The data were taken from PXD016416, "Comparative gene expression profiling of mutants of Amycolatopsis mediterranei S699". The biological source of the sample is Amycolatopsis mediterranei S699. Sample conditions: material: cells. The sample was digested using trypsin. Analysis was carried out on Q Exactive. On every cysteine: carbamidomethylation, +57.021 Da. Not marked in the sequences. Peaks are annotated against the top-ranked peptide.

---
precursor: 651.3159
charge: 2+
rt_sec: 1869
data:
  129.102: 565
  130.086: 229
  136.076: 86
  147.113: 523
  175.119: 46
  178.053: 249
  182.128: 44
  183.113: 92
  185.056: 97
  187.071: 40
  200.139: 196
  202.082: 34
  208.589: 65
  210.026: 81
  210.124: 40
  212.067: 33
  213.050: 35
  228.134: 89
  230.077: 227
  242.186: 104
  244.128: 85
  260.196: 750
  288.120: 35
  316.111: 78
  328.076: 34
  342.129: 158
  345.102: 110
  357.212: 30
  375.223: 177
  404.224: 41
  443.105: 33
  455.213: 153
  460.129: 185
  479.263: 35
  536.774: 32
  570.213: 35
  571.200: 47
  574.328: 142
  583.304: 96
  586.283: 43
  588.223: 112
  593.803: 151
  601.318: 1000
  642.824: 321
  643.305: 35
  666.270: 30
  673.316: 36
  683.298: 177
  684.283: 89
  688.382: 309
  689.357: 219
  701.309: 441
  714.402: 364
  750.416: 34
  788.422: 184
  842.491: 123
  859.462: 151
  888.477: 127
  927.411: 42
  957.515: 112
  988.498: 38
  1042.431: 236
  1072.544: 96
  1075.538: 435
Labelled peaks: 147.113 = y1 +K, 260.196 = y2 +L, 375.223 = y3 +D, 601.318 = y5 +PE, 714.402 = y6 +L, 842.491 = y7 +K, 957.515 = y8 +D, 479.263 = y8^2, 1072.544 = y9 +D, 536.774 = y9^2, 593.803 = y10^2 +N, 230.077 = b2 +DN, 345.102 = b3 +D, 460.129 = b4 +D, 588.223 = b5 +K, 701.309 = b6 +L, 927.411 = b8 +PE, 1042.431 = b9 +D, 129.102 = y1-H2O, 130.086 = y1-NH3, 242.186 = y2-H2O, 357.212 = y3-H2O, 583.304 = y5-H2O, 212.067 = b2-H2O, 213.050 = b2-NH3, 328.076 = b3-NH3, 443.105 = b4-NH3, 570.213 = b5-H2O, 571.200 = b5-NH3, 683.298 = b6-H2O, 684.283 = b6-NH3, 202.082 = a2, 673.316 = a6, 244.128 = DK internal, 342.129 = PED internal, 455.213 = LPED internal
Top hit: DNDDKLPEDLK
Assignment confidence: confident
Other contenders: -
Monoisotopic mass: 1300.6147 Da | Precursor mass error: +2.0 ppm | Share of listed intensity explained: 67% | Bond coverage: 9 of 10 | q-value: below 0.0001 | Protein: Chaperone protein DnaK (dnaK, A0A9R0P7W7) | Observed mass: 1300.617 Da | Order not fixed by the main ion series: P7-E8
Further peaks fit a co-eluting peptide: QVSEAVDAVGATR/2 at m/z 651.84, with 175.119 = y1, 228.134 = b2, 404.224 = y4, 574.328 = y6, 689.357 = y7, 788.422 = y8, 859.462 = y9, 988.498 = y10, 1075.538 = y11